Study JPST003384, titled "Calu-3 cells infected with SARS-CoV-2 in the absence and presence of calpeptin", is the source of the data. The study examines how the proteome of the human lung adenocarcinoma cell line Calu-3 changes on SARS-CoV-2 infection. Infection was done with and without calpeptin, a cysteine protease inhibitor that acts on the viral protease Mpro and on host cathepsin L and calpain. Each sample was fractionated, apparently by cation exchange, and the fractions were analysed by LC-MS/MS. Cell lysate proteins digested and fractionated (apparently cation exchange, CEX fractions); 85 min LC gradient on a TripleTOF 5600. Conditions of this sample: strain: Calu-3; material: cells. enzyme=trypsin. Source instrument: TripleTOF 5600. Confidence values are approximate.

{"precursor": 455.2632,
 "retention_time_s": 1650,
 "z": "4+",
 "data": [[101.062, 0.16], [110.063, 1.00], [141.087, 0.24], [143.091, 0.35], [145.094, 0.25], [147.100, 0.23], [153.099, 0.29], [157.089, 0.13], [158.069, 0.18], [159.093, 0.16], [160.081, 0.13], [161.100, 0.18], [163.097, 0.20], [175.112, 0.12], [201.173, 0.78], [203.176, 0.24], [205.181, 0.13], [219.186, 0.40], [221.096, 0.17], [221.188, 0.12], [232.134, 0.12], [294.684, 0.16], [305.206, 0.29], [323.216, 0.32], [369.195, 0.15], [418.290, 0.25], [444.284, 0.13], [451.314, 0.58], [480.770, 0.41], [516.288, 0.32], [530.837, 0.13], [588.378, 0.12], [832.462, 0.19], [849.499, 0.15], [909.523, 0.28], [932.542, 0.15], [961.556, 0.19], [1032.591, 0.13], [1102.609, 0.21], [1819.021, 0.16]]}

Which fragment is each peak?
451.314 is y1+, 480.770 is b5++, 516.288 is b6++, 1102.609 is b7+, 909.523 is prec++

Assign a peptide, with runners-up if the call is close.
1) (itraq8)-RLEEQAAQHK(itraq8) 0.90